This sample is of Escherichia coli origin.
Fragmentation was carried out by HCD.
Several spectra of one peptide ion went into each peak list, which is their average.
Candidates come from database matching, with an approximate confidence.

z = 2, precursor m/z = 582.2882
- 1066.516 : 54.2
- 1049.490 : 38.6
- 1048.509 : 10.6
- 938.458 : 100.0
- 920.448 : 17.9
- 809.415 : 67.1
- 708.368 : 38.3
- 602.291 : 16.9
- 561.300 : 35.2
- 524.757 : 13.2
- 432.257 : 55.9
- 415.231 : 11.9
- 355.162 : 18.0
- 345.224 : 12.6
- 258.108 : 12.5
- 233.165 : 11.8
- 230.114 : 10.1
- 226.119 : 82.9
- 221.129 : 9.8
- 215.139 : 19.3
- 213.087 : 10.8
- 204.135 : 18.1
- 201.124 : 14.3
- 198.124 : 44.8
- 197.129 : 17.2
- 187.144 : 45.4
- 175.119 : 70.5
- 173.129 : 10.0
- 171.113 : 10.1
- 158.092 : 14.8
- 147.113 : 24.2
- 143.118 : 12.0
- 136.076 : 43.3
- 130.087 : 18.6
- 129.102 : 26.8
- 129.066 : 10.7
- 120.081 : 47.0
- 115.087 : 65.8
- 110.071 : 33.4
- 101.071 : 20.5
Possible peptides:
- PQETFESGIR - 99%
Modified residues: none; Elemental formula: C50H78N14O18; Species: Escherichia coli; Order taken from the database: G8-I9
Matched peaks: 101.071 Q immonium; 120.081 F immonium; 143.118 internal-GI-28; 158.092 y1-17; 171.113 internal-GI; 175.119 y1; 198.124 a2; 226.119 b2; 230.114 internal-QE-28; 258.108 internal-QE; 345.224 y3; 355.162 b3; 415.231 y4-17; 432.257 y4; 524.757 y9-18^2; 561.300 y5; 708.368 y6; 809.415 y7; 920.448 y8-18; 938.458 y8; 1048.509 y9-18; 1049.490 y9-17; 1066.516 y9